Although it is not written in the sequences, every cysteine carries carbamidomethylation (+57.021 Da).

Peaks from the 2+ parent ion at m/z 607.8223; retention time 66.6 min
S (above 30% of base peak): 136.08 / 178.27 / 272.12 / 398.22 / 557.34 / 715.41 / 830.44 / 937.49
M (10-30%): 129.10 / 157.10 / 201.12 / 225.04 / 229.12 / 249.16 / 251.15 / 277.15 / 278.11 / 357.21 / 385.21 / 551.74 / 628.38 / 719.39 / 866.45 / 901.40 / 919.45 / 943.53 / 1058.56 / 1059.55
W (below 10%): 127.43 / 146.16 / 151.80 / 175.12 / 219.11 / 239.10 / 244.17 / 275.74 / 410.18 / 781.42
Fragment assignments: 175.12 is y1, 557.34 is y5, 628.38 is y6, 715.41 is y7, 830.44 is y8, 943.53 is y9, 157.10 is b1, 272.12 is b2, 385.21 is b3, 129.10 is a1, 357.21 is a3, 201.12 is int(DI-CO), 229.12 is int(DI)
Leading candidate: [Carbamyl]-LDIDSAPITAR
Confidence in the match: 0.85
Modified residues: carbamylation on the N-terminus
Elemental formula: C51H87N15O19
Precursor mass error: -0.2 ppm
Share of listed intensity explained: 51%
Protein's organism: Mus musculus
Precursor neutral mass: 1213.630 Da
Residues whose order the peaks leave open: P7-A10

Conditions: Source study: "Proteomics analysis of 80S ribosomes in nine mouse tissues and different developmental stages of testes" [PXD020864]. The sample derives from Mus musculus. Peptides were produced with trypsin as the protease. Fragmentation by HCD; spectra measured on Orbitrap Fusion Lumos.